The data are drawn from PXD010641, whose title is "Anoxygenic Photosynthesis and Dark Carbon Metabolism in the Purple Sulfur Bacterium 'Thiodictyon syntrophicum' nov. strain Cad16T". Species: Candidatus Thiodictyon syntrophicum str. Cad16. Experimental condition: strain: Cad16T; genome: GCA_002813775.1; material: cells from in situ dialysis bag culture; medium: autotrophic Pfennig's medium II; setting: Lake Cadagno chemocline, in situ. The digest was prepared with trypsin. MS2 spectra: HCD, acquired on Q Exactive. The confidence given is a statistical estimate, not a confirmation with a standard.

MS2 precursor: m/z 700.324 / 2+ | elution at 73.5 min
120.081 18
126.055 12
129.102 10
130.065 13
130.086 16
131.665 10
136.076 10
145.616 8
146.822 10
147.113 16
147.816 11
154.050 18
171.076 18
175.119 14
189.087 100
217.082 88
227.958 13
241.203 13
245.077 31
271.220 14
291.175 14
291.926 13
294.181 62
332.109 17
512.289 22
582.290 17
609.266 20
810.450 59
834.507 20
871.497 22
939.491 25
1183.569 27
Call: SEDEEGLQAFFK
Estimated probability: 99%
Mods: none | Share of listed intensity explained: 65% | Backbone bonds with an ion: 7 of 11 | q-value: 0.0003 | Protein: Probable phosphoketolase (THSYN_21240, A0A2K8UCC7) | Taxon: Candidatus Thiodictyon | Observed mass: 1398.633 Da
Assignments: 120.081 immonium F, 129.102 y1-H2O, 130.086 y1-NH3, 147.113 y1, 189.087 a2, 217.082 b2, 245.077 internal ED, 294.181 y2, 332.109 b3, 512.289 y4, 810.450 y7, 939.491 y8, 1183.569 y10